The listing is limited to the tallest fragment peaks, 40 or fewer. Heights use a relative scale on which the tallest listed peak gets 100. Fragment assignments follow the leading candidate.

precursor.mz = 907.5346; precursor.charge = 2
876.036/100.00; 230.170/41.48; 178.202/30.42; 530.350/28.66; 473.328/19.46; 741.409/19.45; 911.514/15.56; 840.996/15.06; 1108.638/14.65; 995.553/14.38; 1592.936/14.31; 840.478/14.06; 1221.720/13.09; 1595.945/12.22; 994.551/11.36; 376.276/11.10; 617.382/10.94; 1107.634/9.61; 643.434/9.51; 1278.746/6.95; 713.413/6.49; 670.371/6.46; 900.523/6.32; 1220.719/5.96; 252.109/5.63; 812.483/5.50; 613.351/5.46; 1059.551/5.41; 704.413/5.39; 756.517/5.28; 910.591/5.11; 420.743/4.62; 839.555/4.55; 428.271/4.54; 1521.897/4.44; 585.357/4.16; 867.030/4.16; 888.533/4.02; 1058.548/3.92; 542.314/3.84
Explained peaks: 376.276: y(1) +K(+229.16); 473.328: y(2) +P; 530.350: y(3) +G; 643.434: y(4) +I; 756.517: y(5) +L; 428.271: b(2) +(+229.16)-PT; 542.314: b(4) +GG; 613.351: b(5) +A; 670.371: b(6) +G; 741.409: b(7) +A; 840.478: b(8) +V; 911.514: b(9) +A; 1058.548: b(10) +M(+15.99); 839.555: y(6)-CH4SO; 910.591: y(7)-CH4SO; 994.551: b(10)-CH4SO; 1107.634: b(11)-CH4SO; 1220.719: b(12)-CH4SO; 585.357: a(5); 713.413: a(7); 812.483: a(8); 230.170: tag ion
Leading candidate: (+229.16)-PTGGAGAVAM(+15.99)LIGPK(+229.16) [high]
Mods: a TMT 6/10/11-plex tag on the N-terminus, oxidation on M10 and a TMT 6/10/11-plex tag on K15
Formula: C75[13C]8H142N18[15N]2O22S
Precursor mass error: +0.5 ppm
Backbone bonds with an ion: 12 of 14
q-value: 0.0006
Protein's organism: Mus musculus
Neutral mass: 1813.055 Da
Residues the ladder does not order: P1-T2

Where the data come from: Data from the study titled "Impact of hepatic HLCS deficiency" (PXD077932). Species of origin: Mus musculus. Sample details: run type: fraction series; material: liver; genotype: Hlcs floxed; time: 24 h fasted; tmt mix: eGFP-injected control and iCre-injected Hlcs liver knockout; fraction: 11. Cleavage enzyme: trypsin. The fragmentation method was HCD, and the measurements were made on Orbitrap Fusion Lumos.